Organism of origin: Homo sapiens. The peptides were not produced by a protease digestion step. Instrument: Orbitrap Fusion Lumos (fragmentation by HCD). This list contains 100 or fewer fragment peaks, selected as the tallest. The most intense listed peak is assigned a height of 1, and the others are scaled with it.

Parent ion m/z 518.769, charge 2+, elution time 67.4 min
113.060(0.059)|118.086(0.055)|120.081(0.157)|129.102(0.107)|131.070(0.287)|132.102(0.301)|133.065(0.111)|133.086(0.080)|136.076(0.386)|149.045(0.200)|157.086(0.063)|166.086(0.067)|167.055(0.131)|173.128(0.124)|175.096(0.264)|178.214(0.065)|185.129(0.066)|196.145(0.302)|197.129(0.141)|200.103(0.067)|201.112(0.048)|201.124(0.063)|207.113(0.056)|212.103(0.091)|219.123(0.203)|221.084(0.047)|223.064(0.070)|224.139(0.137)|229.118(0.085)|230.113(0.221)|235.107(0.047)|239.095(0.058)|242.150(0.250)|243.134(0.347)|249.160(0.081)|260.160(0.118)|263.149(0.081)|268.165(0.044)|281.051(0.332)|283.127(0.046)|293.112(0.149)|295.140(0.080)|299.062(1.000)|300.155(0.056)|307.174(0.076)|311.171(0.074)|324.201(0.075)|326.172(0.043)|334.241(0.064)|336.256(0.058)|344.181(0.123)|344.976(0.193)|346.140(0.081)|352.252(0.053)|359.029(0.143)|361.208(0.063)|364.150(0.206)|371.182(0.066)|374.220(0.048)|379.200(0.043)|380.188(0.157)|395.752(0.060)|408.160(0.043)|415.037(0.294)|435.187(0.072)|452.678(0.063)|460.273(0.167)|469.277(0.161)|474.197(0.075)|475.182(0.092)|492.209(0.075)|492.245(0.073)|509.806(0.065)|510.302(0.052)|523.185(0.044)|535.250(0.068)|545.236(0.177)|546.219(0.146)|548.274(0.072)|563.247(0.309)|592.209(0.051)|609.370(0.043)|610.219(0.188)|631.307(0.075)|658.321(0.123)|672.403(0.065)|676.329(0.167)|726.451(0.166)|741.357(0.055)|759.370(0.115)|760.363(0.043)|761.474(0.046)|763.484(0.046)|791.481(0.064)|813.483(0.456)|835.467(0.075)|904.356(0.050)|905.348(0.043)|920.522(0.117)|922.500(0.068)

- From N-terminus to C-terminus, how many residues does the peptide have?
  The peptide has 9 residues.

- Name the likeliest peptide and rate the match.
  {"QAYEALTQI": 0.99}

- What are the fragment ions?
  132.102 y1; 260.160 y2; 361.208 y3; 200.103 b2; 492.209 b4; 563.247 b5; 676.329 b6; 242.150 y2-H2O; 243.134 y2-NH3; 344.181 y3-NH3; 346.140 b3-NH3; 474.197 b4-H2O; 475.182 b4-NH3; 545.236 b5-H2O; 546.219 b5-NH3; 658.321 b6-H2O; 759.370 b7-H2O; 535.250 a5; 364.150 int AYE; 435.187 int AYEA; 136.076 imm Y

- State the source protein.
  Nuclear pore complex protein Nup160 (NUP160, Q12769), residues 1016 to 1024.